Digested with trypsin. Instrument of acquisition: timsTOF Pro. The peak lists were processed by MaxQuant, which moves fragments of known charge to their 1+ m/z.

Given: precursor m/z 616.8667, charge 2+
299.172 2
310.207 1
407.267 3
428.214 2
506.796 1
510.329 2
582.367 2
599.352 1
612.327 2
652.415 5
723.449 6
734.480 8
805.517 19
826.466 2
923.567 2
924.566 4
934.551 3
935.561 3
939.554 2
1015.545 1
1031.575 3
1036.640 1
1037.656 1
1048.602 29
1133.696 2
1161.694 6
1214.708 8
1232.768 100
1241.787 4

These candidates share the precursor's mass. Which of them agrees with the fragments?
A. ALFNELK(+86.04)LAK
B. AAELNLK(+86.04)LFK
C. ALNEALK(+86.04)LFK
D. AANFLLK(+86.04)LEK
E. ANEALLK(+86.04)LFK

Option C: ALNEALK(+86.04)LFK.

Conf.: 90%
Assignments: y3 +LFK = 407.27, y5 +LK(+86.04) = 734.48, y6 +A = 805.52, y7 +E = 934.55, y8 +N = 1048.60, y9 +L = 1161.69, b3 +ALN = 299.17, b4 +E = 428.21, b6 +AL = 612.33, b7 +K(+86.04) = 826.47, b8 +L = 939.55, y8-NH3 = 1031.58